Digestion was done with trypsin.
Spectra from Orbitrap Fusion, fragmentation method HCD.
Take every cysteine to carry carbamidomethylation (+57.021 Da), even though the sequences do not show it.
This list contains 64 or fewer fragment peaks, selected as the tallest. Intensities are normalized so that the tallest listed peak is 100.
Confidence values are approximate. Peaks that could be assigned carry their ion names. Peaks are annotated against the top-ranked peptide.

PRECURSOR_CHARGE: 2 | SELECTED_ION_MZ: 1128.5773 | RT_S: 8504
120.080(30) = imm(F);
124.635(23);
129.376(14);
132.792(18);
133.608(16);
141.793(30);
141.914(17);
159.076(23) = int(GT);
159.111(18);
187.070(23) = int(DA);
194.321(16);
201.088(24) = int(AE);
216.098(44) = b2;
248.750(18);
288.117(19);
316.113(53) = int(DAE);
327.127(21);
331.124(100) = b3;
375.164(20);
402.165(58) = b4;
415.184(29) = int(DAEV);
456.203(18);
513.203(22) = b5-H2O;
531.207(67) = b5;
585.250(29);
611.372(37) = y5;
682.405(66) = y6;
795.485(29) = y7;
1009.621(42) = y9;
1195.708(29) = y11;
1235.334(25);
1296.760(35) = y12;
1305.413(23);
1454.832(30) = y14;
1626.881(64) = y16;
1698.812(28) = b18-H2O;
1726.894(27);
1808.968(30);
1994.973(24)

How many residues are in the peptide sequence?
Length: 22 residues.

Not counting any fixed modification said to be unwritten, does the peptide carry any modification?
Yes. What should be reported: a SILAC label on K22.

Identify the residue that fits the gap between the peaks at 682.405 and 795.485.
Gap of 113.080 observed, consistent with residue mass 113.084 for leucine or isoleucine (L/I).

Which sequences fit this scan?
SQDAEVGDGTTSVTLLAAEFLK(+4)
Probability correct: 99%

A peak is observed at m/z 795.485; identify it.
The ion y7 accounts for m/z 795.485: the last 7 residues (LAAEFLK), charge 1+.

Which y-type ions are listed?
y5, y6, y7, y9, y11, y12, y14 and y16.